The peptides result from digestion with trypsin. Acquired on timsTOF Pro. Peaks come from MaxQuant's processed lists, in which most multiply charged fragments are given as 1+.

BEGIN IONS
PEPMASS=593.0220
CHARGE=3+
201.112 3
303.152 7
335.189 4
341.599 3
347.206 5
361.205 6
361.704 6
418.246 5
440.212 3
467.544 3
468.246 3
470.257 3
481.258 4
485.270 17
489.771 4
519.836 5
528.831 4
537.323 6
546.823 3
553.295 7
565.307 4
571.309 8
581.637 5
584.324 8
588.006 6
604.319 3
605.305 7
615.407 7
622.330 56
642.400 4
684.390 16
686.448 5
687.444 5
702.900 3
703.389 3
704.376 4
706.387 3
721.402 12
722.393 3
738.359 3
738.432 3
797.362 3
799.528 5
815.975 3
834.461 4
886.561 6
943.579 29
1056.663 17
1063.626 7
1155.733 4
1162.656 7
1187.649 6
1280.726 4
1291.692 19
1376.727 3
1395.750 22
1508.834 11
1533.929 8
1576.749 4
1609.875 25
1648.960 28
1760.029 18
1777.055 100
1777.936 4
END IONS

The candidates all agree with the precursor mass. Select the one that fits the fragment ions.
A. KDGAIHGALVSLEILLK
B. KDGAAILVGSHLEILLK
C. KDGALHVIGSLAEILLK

KDGALHVIGSLAEILLK, option C. Count the b and y ions that match: 10 for A, 7 for B and 19 for C.

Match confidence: 99%
Assigned peaks:
303.152 b(6)-17^2+
361.205 b(7)^2+
468.246 b(5)-17
481.258 b(10)-17^2+
485.270 b(5)
489.771 b(10)^2+
519.836 y(10)-18^2+
528.831 y(10)^2+
604.319 b(6)-18
605.305 b(6)-17
615.407 y(5)
622.330 b(6)
686.448 y(6)
702.900 b(14)^2+
703.389 b(7)-18
704.376 b(7)-17
721.402 b(7)
799.528 y(7)
815.975 b(16)^2+
886.561 y(8)
943.579 y(9)
1056.663 y(10)
1155.733 y(11)
1162.656 b(12)
1291.692 b(13)
1533.929 y(15)
1648.960 y(16)
1777.055 precursor